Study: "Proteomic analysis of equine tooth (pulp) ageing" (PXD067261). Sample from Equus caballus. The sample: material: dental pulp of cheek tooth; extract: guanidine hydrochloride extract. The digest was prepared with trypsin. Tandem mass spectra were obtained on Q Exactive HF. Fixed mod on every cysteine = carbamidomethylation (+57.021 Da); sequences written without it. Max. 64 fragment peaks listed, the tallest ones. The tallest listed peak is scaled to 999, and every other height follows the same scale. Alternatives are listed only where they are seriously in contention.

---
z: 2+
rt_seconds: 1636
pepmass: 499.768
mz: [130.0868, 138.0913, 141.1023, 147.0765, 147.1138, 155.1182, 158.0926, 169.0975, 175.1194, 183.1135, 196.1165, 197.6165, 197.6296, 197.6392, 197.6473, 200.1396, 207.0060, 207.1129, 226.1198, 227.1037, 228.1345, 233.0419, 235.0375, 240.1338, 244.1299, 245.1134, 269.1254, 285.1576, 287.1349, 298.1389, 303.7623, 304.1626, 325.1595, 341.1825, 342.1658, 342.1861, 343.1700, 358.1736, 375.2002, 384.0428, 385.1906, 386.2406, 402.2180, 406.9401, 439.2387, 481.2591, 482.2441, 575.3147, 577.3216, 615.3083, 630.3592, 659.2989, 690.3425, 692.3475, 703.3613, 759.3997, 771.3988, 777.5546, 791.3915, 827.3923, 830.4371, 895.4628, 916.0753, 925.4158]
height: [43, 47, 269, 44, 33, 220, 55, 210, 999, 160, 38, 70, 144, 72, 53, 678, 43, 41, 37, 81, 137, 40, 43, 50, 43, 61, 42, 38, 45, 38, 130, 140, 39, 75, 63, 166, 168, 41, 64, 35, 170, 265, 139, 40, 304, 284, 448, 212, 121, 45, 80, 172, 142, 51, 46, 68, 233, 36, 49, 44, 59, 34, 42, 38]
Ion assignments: y(1) = 175.1194, y(2) = 304.1626, y(3) = 375.2002, y(6) = 630.3592, y(7) = 759.3997, y(8) = 830.4371, b(2) = 169.0975, b(3) = 240.1338, y(1)-NH3 = 158.0926, y(2)-NH3 = 287.1349, y(3)-NH3 = 358.1736, a(2) = 141.1023, internal PAE = 298.1389
Top hit: APAEALAAER
Match confidence: 99%
Modifications: none
Explained intensity: 27%
Bond coverage: 6 of 9
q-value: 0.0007
Source protein: Lon protease homolog, mitochondrial (LONP1, A0A9L0SRM0)
Taxon: Equus caballus
Neutral mass: 997.521 Da
Stretches of unproven order: A1-P2, A5-A7